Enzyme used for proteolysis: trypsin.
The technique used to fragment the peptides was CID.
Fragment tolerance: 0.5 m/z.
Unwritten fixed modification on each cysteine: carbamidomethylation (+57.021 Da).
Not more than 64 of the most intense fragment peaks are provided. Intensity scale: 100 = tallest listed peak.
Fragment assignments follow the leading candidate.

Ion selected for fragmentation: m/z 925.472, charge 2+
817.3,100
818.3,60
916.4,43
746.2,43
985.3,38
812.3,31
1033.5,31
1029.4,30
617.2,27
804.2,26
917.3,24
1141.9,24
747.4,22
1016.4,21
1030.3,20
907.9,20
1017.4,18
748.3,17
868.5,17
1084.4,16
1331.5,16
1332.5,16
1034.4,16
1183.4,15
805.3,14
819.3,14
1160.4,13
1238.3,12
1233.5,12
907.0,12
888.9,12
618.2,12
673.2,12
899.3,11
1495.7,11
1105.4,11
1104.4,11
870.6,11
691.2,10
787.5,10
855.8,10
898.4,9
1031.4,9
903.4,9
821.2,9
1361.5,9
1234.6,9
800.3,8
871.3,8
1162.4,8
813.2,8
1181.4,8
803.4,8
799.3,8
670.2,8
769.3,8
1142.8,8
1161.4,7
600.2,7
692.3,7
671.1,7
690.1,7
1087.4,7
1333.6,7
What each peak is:
617.2  y5
746.2  y6
817.3  y7
1029.4  y9
1160.4  y10
1331.5  y12
812.3  y14++
690.1  b6
821.2  b7
1033.5  b9
1104.4  b10
1233.5  b11
1361.5  b12
600.2  y5-NH3
799.3  y7-H2O
899.3  y8-NH3
673.2  b6-NH3
804.2  b7-NH3
1016.4  b9-NH3
1087.4  b10-NH3
618.2  y5 13C
747.4  y6 13C
805.3  b7-NH3 13C
818.3  y7 13C
1030.3  y9 13C
1034.4  b9 13C
1161.4  y10 13C
1234.6  b11 13C
1332.5  y12 13C
Proposed peptide: LLEYGNMLVAEQENVK
Chance of being right: 99%
Modifications: none | Monoisotopic mass: 1848.9292 Da | Matched intensity: 57% | Precursor neutral mass: 1848.929 Da | Order not shown by the fragments: E3-Y4, G5-N6, L8-V9, E13-K16